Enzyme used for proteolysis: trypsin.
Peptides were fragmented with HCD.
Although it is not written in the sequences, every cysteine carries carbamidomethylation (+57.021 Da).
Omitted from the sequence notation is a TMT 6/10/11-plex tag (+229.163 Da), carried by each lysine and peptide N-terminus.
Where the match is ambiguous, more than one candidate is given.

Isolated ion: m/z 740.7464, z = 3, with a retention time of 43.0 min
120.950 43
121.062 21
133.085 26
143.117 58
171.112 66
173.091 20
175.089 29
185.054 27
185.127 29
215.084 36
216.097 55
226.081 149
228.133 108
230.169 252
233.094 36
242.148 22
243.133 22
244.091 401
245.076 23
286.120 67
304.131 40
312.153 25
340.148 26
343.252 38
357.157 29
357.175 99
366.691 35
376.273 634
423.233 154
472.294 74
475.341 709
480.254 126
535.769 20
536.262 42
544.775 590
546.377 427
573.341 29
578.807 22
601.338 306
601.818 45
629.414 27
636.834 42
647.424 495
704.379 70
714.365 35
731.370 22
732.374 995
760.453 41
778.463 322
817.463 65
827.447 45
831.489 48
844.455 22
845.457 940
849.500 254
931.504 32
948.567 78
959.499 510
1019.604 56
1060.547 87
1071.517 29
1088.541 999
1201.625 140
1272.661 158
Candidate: LEEMINELAVAMTAVK
Reliability: 0.99
Elemental formula: C92[13C]8H172N20[15N]2O29S2; Calculated monoisotopic mass: 2219.2311 Da; Intensity explained: 87%; Backbone bonds with an ion: 15 of 15; Precursor neutral mass: 2219.217 Da
Matched peaks: 143.117 internal-AV-CO; 171.112 internal-AV; 173.091 internal-TA; 185.127 internal-LA; 215.084 internal-MT-H2O; 216.097 internal-NE-CO; 226.081 internal-NE-H2O; 228.133 internal-IN; 230.169 whole tag; 233.094 internal-MT; 242.148 internal-AVA; 243.133 internal-EL; 244.091 internal-NE; 286.120 internal-AMT-H2O; 304.131 internal-AMT; 343.252 b1; 357.175 internal-INE; 376.273 y1; 472.294 b2; 475.341 y2; 546.377 y3; 573.341 a3; 601.338 b3; 629.414 y4-H2O; 647.424 y4; 704.379 a4; 714.365 b4-H2O; 732.374 b4; 760.453 y5-H2O; 778.463 y5; 817.463 a5; 827.447 b5-H2O; 831.489 y6-H2O; 845.457 b5; 849.500 y6; 931.504 a6; 948.567 y7; 959.499 b6; 1019.604 y8; 1060.547 a7; 1071.517 b7-NH3; 1088.541 b7; 1201.625 b8; 1272.661 b9